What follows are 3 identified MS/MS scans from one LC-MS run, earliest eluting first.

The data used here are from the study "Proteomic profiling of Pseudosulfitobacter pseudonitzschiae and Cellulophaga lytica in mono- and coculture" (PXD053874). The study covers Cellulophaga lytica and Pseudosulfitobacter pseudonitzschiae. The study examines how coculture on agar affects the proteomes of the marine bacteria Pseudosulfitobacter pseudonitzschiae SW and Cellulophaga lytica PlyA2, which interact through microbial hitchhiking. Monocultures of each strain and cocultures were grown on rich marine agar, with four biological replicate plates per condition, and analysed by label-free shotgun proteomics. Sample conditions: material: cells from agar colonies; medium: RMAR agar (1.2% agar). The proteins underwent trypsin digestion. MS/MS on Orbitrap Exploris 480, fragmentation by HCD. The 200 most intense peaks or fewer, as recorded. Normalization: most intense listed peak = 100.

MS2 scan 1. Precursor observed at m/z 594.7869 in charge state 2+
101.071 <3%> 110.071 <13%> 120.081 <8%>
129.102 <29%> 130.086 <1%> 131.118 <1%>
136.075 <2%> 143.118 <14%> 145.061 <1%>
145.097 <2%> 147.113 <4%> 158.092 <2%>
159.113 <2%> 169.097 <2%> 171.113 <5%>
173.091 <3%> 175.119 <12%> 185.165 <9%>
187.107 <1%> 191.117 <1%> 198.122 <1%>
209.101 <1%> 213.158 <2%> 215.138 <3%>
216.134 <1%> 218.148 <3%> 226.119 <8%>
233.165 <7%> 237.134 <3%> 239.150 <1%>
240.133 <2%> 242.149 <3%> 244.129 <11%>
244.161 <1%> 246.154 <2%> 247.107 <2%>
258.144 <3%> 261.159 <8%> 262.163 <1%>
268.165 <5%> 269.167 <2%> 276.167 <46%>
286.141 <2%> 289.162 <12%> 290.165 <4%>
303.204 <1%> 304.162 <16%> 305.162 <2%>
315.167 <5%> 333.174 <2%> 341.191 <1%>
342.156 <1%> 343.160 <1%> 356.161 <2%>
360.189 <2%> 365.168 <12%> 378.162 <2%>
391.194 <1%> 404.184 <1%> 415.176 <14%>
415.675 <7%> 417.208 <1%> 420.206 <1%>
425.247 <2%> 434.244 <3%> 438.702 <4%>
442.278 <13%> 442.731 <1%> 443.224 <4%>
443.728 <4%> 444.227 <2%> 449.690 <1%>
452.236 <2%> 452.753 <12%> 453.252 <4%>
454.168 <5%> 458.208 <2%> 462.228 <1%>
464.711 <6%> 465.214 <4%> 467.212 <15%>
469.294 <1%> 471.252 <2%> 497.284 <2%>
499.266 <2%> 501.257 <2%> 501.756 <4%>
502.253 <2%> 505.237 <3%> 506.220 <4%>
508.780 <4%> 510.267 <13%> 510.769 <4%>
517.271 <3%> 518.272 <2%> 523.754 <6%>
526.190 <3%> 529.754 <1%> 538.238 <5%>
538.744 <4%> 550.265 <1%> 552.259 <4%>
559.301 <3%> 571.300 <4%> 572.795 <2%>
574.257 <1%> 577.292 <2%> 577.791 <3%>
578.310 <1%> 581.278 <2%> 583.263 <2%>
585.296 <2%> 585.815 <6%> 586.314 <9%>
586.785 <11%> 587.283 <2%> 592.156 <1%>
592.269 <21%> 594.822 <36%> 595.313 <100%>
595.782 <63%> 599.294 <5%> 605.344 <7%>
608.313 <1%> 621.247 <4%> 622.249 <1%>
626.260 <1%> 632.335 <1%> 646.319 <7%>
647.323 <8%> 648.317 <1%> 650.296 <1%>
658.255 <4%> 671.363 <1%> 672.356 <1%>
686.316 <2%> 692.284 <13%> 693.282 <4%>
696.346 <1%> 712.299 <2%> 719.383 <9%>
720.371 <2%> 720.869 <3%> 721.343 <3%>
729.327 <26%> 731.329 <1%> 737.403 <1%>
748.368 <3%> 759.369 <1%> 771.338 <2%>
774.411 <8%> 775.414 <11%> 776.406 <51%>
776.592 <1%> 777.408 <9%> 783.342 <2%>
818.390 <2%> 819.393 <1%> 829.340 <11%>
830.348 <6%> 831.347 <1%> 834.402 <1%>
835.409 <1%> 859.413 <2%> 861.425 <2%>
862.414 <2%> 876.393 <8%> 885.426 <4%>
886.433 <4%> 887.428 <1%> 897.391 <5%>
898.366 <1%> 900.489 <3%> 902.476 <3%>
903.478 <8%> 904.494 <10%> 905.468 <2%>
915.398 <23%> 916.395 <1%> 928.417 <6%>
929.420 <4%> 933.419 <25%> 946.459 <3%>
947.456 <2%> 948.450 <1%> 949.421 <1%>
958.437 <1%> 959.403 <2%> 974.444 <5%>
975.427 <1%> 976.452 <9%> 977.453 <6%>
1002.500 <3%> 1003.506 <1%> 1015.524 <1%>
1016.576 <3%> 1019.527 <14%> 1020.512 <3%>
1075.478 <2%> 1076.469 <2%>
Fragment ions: [(175.119, "y1 +R"), (304.162, "y2 +E"), (506.220, "y4 +SD"), (621.247, "y5 +D"), (692.284, "y6 +A"), (829.340, "y7 +H"), (415.176, "y7^2+"), (928.417, "y8 +V"), (464.711, "y8^2+"), (1075.478, "y9 +F"), (538.238, "y9^2+"), (261.159, "b2 +IF"), (497.284, "b4 +VH"), (158.092, "y1-NH3"), (333.174, "b6-H2O^2+"), (233.165, "a2"), (469.294, "a4"), (110.071, "imm H"), (120.081, "imm F"), (262.163, "b2 13C"), (305.162, "y2 13C"), (415.675, "y7^2+ 13C"), (465.214, "y8^2+ 13C"), (538.744, "y9^2+ 13C"), (622.249, "y5 13C"), (693.282, "y6 13C"), (830.348, "y7 13C"), (831.347, "y7 13C2"), (929.420, "y8 13C")]
Possible identities:
  IFVHADSDER (99%)
Chemical formula: C51H77N15O18
Bonds covered: 8 of 9
Source protein: Uridine kinase (Celly_0243, F0RH40)
Residues the ladder does not order: S7-D8
Further peaks fit a co-eluting peptide: GIDKGNYPVAR (2+), giving b2 171.113, y2 246.154, b3 286.141, y4 442.278, b5 471.252, b6 585.296, y5 605.344, y6 719.383, y7 776.406, y8 904.494, b10 1015.524, y9 1019.527

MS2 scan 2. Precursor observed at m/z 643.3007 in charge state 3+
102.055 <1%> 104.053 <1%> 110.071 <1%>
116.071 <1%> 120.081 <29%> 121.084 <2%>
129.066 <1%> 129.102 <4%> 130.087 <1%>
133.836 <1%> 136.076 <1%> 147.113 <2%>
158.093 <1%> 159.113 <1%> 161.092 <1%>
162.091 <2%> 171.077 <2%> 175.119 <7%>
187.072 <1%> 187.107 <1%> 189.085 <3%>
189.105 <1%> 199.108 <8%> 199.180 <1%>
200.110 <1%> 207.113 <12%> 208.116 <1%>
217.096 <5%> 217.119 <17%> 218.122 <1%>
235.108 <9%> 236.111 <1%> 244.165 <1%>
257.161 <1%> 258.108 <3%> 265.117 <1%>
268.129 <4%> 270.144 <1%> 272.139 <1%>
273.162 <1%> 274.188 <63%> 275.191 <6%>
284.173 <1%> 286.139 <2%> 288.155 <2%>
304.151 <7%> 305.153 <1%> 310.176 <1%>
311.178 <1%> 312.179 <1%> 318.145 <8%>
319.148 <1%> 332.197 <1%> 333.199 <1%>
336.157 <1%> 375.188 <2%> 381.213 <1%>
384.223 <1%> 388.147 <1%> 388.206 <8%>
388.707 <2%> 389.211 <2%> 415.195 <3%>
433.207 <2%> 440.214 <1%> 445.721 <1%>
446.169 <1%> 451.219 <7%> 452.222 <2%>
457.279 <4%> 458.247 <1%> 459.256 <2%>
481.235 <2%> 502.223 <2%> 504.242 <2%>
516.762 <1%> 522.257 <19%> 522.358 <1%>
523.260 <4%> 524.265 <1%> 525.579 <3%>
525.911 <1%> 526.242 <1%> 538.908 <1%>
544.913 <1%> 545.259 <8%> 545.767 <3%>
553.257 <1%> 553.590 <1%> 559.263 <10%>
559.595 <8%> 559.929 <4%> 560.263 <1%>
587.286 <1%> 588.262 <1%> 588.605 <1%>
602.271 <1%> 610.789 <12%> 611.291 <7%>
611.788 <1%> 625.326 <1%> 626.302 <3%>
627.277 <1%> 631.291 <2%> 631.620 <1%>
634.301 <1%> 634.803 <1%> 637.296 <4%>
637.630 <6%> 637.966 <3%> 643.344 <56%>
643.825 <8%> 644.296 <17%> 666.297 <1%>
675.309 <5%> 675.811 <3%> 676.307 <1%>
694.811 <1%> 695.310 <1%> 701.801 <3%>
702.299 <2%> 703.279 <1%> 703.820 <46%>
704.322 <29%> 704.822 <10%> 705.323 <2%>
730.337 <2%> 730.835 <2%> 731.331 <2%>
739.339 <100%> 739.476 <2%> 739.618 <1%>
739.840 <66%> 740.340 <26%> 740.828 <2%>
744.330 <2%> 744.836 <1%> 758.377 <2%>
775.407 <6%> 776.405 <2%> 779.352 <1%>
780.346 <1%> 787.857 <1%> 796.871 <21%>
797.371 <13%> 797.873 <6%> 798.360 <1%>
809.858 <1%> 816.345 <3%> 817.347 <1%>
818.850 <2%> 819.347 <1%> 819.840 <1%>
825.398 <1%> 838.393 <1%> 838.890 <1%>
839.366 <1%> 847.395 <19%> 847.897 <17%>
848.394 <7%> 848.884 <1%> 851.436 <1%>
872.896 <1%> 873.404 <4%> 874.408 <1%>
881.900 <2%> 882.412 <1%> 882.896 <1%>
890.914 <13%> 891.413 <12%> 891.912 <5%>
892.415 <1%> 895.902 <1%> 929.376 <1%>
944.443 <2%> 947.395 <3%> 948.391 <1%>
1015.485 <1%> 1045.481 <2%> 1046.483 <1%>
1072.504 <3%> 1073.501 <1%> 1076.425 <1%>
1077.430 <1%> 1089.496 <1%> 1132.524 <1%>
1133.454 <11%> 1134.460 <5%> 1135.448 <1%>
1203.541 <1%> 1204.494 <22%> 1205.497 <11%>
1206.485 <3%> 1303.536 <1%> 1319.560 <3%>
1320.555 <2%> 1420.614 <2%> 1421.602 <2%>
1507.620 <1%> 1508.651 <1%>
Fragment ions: [(175.119, "y1 +R"), (274.188, "y2 +V"), (273.162, "y4^2+ +RD"), (775.407, "y6 +TE"), (388.206, "y6^2+"), (445.721, "y7^2+ +D"), (481.235, "y8^2+ +A"), (516.762, "y9^2+ +A"), (796.871, "y15^2+"), (847.395, "y16^2+ +T"), (890.914, "y17^2+ +S"), (235.108, "b2 +FS"), (336.157, "b3 +T"), (839.366, "b8"), (158.093, "y1-NH3"), (257.161, "y2-NH3"), (758.377, "y6-NH3"), (873.404, "y7-NH3"), (944.443, "y8-NH3"), (1015.485, "y9-NH3"), (1072.504, "y10-NH3"), (838.393, "y16-H2O^2+"), (881.900, "y17-H2O^2+"), (217.096, "b2-H2O"), (318.145, "b3-H2O"), (818.850, "b16-H2O^2+"), (207.113, "a2"), (637.296, "precursor-H2O^3+"), (637.630, "precursor-NH3^3+"), (258.108, "AGE internal"), (270.144, "STV-H2O internal"), (288.155, "STV internal"), (502.223, "DTER internal"), (102.055, "imm E"), (104.053, "imm M"), (120.081, "imm F"), (121.084, "imm F 13C"), (208.116, "a2 13C"), (236.111, "b2 13C"), (275.191, "y2 13C"), (319.148, "b3-H2O 13C"), (388.707, "y6^2+ 13C"), (389.211, "y6^2+ 13C2"), (637.966, "precursor-NH3^3+ 13C"), (776.405, "y6 13C"), (797.371, "y15^2+ 13C"), (797.873, "y15^2+ 13C2"), (819.347, "b16-H2O^2+ 13C"), (838.890, "y16-H2O^2+ 13C"), (847.897, "y16^2+ 13C"), (848.394, "y16^2+ 13C2"), (874.408, "y7-NH3 13C"), (891.413, "y17^2+ 13C"), (891.912, "y17^2+ 13C2"), (892.415, "y17^2+ 13C3"), (1073.501, "y10-NH3 13C")]
Possible identities:
  FSTVAGEM[+15.9949]GAADTERDVR (99%)
Chemical formula: C78H126N24O31S
Bonds covered: 11 of 17
Source protein: catalase (Celly_3031, F0RDA6)
Residues the ladder does not order: V4-M8, T13-E14, R15-D16

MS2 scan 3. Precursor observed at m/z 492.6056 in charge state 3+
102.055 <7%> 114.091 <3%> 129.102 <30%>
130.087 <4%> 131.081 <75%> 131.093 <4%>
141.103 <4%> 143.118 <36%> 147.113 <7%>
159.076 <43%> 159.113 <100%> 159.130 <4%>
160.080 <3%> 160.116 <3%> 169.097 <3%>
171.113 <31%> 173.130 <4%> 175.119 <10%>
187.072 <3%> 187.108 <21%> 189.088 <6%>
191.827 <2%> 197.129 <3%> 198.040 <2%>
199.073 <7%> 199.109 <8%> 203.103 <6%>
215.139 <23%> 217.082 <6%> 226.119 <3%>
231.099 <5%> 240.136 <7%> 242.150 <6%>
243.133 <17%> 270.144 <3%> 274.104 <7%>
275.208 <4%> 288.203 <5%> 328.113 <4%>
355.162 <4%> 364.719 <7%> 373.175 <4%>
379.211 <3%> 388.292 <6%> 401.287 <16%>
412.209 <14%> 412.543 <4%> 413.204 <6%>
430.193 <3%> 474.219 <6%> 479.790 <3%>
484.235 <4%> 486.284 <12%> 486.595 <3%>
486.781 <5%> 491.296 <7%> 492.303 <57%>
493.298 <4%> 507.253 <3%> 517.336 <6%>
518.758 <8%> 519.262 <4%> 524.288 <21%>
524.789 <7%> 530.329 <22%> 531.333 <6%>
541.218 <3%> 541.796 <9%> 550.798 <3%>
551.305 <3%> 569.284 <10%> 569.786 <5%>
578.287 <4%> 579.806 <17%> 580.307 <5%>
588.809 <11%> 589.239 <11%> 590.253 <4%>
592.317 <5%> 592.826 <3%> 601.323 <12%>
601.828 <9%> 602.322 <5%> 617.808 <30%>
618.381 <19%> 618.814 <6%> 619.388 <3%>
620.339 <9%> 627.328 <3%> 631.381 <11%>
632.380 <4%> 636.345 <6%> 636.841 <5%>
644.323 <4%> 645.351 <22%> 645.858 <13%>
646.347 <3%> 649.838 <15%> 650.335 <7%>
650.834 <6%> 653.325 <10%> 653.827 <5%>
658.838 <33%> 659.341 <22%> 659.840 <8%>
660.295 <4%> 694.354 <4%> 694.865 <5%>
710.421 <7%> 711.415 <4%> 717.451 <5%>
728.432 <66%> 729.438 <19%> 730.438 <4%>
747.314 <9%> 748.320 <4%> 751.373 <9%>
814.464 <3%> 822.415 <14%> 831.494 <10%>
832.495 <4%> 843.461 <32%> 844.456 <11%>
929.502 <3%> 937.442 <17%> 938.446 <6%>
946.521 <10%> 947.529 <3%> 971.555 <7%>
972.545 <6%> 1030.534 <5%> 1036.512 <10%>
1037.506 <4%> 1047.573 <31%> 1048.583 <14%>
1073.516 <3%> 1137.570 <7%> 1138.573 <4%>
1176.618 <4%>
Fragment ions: [(147.113, "y1 +K"), (275.208, "y2 +K"), (388.292, "y3 +L"), (517.336, "y4 +E"), (618.381, "y5 +T"), (717.451, "y6 +V"), (831.494, "y7 +N"), (946.521, "y8 +D"), (1047.573, "y9 +T"), (524.288, "y9^2+"), (1176.618, "y10 +E"), (588.809, "y10^2+"), (645.351, "y11^2+ +L"), (187.108, "b2 +SV"), (129.102, "y1-H2O"), (130.087, "y1-NH3"), (814.464, "y7-NH3"), (929.502, "y8-NH3"), (1030.534, "y9-NH3"), (579.806, "y10-H2O^2+"), (636.345, "y11-H2O^2+"), (169.097, "b2-H2O"), (159.113, "a2"), (486.595, "precursor-H2O^3+"), (430.193, "TDNV internal"), (102.055, "imm E"), (160.116, "a2 13C"), (524.789, "y9^2+ 13C"), (580.307, "y10-H2O^2+ 13C"), (619.388, "y5 13C"), (636.841, "y11-H2O^2+ 13C"), (645.858, "y11^2+ 13C"), (832.495, "y7 13C"), (947.529, "y8 13C"), (1048.583, "y9 13C")]
Possible identities:
  SVLETDNVTELKK (99%)
Chemical formula: C63H110N16O24
Bonds covered: 11 of 12
Source protein: Uncharacterized protein (Celly_1040, F0RER4)
Residues the ladder does not order: S1-V2
Further peaks fit a co-eluting peptide: SADTEKDPTEILR (3+), giving b2 159.076, y1 175.119, b3 274.104, y2 288.203, y3 401.287, y4 530.329, y5 631.381, y6 728.432, b7 747.314, y7 843.461, y8 971.555